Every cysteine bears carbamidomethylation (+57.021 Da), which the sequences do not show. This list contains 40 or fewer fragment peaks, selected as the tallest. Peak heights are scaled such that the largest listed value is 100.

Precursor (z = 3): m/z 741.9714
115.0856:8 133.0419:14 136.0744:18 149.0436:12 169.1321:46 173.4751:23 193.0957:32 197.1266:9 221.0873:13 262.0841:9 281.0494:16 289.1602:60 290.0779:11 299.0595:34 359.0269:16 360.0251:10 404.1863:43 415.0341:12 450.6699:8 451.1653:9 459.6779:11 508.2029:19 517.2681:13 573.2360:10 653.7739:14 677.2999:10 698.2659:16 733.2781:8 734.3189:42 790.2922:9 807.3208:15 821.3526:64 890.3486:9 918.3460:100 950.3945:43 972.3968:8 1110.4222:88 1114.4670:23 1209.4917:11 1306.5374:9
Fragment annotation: 289.1602 [y3+ +GGR], 404.1863 [y4+ +N(deam)], 517.2681 [y5+ +L], 677.2999 [y6+ +C], 734.3189 [y7+ +G], 821.3526 [y8+ +S], 950.3945 [y9+ +E], 1110.4222 [y10+ +C], 1209.4917 [y11+ +V], 1306.5374 [y12+ +P], 653.7739 [y12++], 573.2360 [b6+], 790.2922 [b8+ +CG], 918.3460 [b9+ +Q], 459.6779 [b9++], 508.2029 [b10++ +P], 1114.4670 [b11+ +V], 450.6699 [b9-H2O++], 451.1653 [b9-NH3++], 193.0957 [a2+], 890.3486 [a9+], 169.1321 [PV-CO internal], 197.1266 [PV internal], 262.0841 [CE-CO internal], 290.0779 [CE internal], 133.0419 [C(cam) immonium], 136.0744 [Y immonium]
Possible identities: {"GYSGAHCGQPVCESGCLN(deam)GGR": 0.99}
Cleavages seen: 12 of 20; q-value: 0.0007; Protein's organism: Labeo rohita; Neutral mass: 2222.892 Da; Residues the ladder does not order: G1-H6, C7-G8, G19-R21

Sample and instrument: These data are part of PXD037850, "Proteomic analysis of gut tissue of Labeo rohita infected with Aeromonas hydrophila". organism=Labeo rohita. Experimental condition: material: intestine tissue; treatment: vehicle (PBS injection); time: 48 hours post infection. Enzyme used for proteolysis: trypsin. Instrument: Orbitrap Fusion, HCD.